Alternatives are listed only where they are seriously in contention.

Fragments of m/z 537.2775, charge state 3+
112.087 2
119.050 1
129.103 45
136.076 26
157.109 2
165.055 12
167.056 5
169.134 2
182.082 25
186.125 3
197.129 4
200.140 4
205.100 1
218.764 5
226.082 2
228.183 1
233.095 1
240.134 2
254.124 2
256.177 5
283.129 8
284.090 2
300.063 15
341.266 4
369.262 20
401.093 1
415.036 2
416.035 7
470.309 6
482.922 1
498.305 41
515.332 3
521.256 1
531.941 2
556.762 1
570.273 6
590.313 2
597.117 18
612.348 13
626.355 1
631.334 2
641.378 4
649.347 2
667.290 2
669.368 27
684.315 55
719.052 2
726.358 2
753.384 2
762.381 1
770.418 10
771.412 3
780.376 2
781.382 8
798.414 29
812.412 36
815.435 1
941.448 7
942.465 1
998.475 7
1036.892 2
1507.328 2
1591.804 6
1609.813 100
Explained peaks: y1 +Y at 182.082, y2 +T at 283.129, y4 +RM at 570.273, y5 +N at 684.315, y6 +K at 812.412, y7 +E at 941.448, y8 +G at 998.475, y9 2+ +N at 556.762, b2 +RV at 256.177, b3 +I at 369.262, b4 +E at 498.305, b5 +N at 612.348, b6 +G at 669.368, b7 +E at 798.414, y5-NH3 at 667.290, b7-NH3 at 781.382, b10-NH3 2+ at 590.313, a2 at 228.183, a3 at 341.266, a4 at 470.309, a6 at 641.378, a7 at 770.418, prec at 1609.813, int MT-CO at 205.100, int MT at 233.095, immonium R-NH3 at 112.087, immonium Y at 136.076
Suggested sequence: RVIENGEKNRMTY 99%
Precursor mass error: +4.0 ppm; Explained intensity: 73%; Cleavages seen: 10 of 12; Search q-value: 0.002; Protein's organism: Homo sapiens; Order not fixed by the main ion series: R1-V2, R10-M11

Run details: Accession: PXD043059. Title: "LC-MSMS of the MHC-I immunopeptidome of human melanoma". Biological source: Homo sapiens. The sample: extract: MHC class I immunoprecipitated peptides. Proteolytic digestion was not part of the sample preparation. Tandem mass spectra were obtained on orbitrap.